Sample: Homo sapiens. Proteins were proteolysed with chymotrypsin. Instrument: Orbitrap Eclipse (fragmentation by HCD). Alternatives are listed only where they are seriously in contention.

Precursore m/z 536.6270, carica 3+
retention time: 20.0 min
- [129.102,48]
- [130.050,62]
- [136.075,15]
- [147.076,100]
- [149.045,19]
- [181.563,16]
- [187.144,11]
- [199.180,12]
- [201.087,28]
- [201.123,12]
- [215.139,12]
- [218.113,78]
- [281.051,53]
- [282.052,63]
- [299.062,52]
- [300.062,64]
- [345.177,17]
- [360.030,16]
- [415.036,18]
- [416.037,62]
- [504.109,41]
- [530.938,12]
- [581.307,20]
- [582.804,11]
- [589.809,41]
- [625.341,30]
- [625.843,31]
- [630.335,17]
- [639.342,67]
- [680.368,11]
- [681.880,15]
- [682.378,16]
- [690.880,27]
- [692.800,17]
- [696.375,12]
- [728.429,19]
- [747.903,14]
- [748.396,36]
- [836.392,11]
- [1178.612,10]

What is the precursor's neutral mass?
(m/z − 1.00728) × 3 = 1606.859 Da.

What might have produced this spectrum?
ITKVM[+15.9949]SKSSAEVIAQ, high, 99%

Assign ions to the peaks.
130.050 = y(1)-NH3, 147.076 = y(1), 187.144 = a(2), 201.087 = y(2)-NH3, 215.139 = b(2), 218.113 = y(2), 589.809 = b(11)++, 639.342 = b(12)++, 747.903 = y(14)++, 1178.612 = b(11)

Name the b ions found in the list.
b2, b11 and b12.